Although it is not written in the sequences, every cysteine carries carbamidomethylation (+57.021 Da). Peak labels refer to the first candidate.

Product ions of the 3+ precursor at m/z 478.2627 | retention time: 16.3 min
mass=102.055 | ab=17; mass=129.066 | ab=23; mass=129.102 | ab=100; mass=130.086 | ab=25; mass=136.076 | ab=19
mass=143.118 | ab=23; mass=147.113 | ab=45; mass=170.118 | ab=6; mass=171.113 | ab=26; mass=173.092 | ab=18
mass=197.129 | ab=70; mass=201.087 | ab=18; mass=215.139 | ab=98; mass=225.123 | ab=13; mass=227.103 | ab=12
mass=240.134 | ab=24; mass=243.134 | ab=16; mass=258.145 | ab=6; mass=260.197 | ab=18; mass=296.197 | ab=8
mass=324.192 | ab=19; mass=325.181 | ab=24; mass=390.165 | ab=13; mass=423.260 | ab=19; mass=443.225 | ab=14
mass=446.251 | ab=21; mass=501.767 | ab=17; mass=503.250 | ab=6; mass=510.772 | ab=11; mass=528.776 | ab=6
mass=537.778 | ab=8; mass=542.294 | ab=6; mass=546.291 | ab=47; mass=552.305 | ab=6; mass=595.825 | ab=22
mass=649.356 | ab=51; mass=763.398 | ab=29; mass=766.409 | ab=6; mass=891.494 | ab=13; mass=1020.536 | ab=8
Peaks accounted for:
mz,ion
102.06,a1
129.10,y1-H2O
130.09,y1-NH3
136.08,immonium Y
143.12,internal-VA-CO
147.11,y1
171.11,internal-VA
173.09,internal-AE-CO
201.09,internal-AE
215.14,a2
225.12,b2-H2O
227.10,internal-PE
240.13,internal-EK-H2O
243.13,b2
258.15,internal-EK
260.20,y2
324.19,b3-H2O
325.18,y5^2
390.17,internal-PEY
423.26,y3
443.23,internal-AEKN
446.25,y7^2
501.77,y8-H2O^2
503.25,internal-PEYL
510.77,y8^2
537.78,y9-NH3^2
546.29,y9^2
552.31,y4
595.83,y10^2
649.36,y5
763.40,y6
766.41,b7-H2O
891.49,y7
1020.54,y8
Interpretation: EIVAEKNPEYLK (prob. 0.99)
Modifications: none; Molecular formula: C65H105N15O21; Theoretical neutral mass: 1431.7609 Da; Error: +3.7 ppm; Explained intensity: 87%; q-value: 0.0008; From protein: Glutamate dehydrogenase (Cthe_0374, A3DCD3); Neutral mass: 1431.766 Da; Residues the ladder does not order: E1-I2

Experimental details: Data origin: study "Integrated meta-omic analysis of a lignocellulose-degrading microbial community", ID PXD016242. Sample details: organism: SEM1b microbial consortium (Ruminiclostridium thermocellum, Coprothermobacter proteolyticus, Methanothermobacter thermautotrophicus and others); material: cells from culture; medium: spruce cellulose medium; time: 38 h. Digestion enzyme: trypsin. MS2 spectra: HCD, acquired on Q Exactive.